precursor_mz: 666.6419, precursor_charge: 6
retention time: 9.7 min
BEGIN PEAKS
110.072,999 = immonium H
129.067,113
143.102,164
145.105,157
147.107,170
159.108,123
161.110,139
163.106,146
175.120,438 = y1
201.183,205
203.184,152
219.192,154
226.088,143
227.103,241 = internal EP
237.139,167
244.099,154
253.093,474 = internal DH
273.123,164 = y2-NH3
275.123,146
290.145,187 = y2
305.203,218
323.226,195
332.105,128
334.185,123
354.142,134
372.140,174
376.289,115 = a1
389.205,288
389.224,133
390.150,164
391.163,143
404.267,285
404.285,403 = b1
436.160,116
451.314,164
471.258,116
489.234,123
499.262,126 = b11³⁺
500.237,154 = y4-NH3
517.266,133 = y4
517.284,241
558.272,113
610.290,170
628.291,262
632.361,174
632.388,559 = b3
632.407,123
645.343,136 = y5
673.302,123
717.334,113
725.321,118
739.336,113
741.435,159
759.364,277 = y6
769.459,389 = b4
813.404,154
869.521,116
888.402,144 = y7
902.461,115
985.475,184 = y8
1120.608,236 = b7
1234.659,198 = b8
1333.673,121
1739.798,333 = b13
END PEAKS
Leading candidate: [iTRAQ8plex]-VLDHVHDNSSSEDQNSPVHHDINEPENQQVDR, 0.90
Chemical formula: C157[13C]7H252N53[15N]O63
Share of listed intensity explained: 46%
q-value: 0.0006
Neutral mass: 3993.808 Da
Order not fixed by the main ion series: L2-D3, V5-D7, E12-D13, Q14-E24, Q29-V30

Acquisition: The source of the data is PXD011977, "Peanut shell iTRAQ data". The sample derives from Arachis hypogaea. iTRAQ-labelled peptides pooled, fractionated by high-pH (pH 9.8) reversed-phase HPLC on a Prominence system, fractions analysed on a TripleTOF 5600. Recorded for this sample: run type: fraction series; material: shell; extract: high-pH reversed-phase peptide fraction; itraq channels: mixed treatment conditions. enzyme=trypsin. Instrument used: TripleTOF 5600.